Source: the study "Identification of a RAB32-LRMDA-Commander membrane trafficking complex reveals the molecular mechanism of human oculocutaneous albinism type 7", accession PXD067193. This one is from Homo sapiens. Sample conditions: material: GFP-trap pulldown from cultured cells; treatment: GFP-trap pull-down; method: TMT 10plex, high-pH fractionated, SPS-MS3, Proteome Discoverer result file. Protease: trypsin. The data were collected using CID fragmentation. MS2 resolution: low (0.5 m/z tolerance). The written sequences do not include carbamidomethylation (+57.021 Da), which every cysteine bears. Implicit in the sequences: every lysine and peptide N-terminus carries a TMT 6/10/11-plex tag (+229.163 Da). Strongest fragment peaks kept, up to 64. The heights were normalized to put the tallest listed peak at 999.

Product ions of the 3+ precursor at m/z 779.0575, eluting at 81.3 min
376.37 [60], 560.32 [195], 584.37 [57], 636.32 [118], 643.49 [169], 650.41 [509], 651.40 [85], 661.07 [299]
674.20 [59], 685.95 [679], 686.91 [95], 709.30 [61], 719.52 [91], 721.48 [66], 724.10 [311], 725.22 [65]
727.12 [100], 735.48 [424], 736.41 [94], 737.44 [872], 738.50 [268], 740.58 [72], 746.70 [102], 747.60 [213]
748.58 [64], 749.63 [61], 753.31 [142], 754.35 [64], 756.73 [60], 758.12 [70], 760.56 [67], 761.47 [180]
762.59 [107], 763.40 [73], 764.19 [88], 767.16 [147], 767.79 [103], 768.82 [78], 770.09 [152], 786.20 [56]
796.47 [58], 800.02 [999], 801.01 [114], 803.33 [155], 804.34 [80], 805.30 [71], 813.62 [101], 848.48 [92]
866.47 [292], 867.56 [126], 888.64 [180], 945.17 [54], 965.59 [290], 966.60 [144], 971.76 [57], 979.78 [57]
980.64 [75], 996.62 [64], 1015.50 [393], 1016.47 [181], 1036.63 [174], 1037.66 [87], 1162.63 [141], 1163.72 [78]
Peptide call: SQN[Deamidated]GGEPDFHAVEPYTK
Est. probability: 95%
Calculated mass: 2334.1534 Da
Bond coverage: 9 of 16
From protein: Signal transducer and activator of transcription 1-alpha/beta (STAT1, P42224)
Observed mass: 2334.151 Da
What each peak is: {"800.02": "b(13)++", "737.44": "y(4)", "685.95": "b(11)++", "650.41": "b(10)++", "735.48": "b(12)++", "1015.50": "b(8)", "661.07": "y(9)++", "866.47": "y(5)", "965.59": "y(6)", "738.50": "y(4) isotope", "560.32": "b(3)", "1016.47": "b(8) isotope", "888.64": "y(14)++", "1036.63": "y(7)", "803.33": "b(6)", "767.16": "y(11)++", "966.60": "y(6) isotope", "1162.63": "b(9)", "867.56": "y(5) isotope", "848.48": "b(14)++ or y(5)-H2O", "719.52": "y(4)-H2O", "1037.66": "y(7) isotope", "804.34": "b(6) isotope", "1163.72": "b(9) isotope", "980.64": "b(16)++", "758.12": "y(11)-H2O++", "376.37": "y(1)"}